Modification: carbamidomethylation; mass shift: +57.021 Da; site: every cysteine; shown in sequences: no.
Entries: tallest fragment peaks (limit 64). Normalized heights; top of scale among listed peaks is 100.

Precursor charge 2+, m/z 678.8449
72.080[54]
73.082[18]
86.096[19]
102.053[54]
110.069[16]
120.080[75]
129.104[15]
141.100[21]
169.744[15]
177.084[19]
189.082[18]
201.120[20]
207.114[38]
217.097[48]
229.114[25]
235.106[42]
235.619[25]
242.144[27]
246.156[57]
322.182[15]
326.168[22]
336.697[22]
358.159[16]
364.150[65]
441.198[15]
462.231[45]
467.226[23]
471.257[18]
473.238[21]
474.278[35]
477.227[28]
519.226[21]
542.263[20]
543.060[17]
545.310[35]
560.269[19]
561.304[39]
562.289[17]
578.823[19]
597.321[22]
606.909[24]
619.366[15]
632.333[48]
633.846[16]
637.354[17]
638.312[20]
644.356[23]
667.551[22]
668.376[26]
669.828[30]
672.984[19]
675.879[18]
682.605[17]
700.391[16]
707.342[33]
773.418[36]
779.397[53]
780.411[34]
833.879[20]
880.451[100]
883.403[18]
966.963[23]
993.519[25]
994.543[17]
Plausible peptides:
#1 FSELTFAVTDAR, 99%
Elemental formula: C61H93N15O20
Calculated mass: 1355.6721 Da
Backbone bonds with an ion: 8 of 11
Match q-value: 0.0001
Protein match: DUF7115 domain-containing protein (HFX_2532, I3R7K4)
Protein's organism: Haloferax mediterranei
Neutral mass: 1355.675 Da
Annotation:
- immonium V, 72.08
- immonium L/I, 86.10
- immonium E, 102.05
- immonium F, 120.08
- a2, 207.11
- b2-H2O, 217.10
- b2, 235.11
- y2, 246.16
- b3, 364.15
- y4, 462.23
- b4, 477.23
- b5-H2O, 560.27
- y5, 561.30
- y6, 632.33
- parent-H2O²⁺, 669.83
- b6-H2O, 707.34
- y7, 779.40
- y8, 880.45
- y9, 993.52

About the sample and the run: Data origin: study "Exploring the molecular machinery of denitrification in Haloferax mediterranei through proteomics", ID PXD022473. Source species: Haloferax mediterranei ATCC 33500. Sample details: strain: R-4 (ATCC 33500); material: membrane fraction (detergent micelles); genotype: wild type; treatment: anaerobic with 50 mM nitrate (denitrifying); time: 6 days anaerobic incubation; medium: 20% salt water with 0.5% yeast extract; extract: Triton X-100 solubilised membrane proteins; method: reversed-phase peptide LC, positive ESI QTOF, Auto MS/MS. The protease here was trypsin. Frag. method: CID.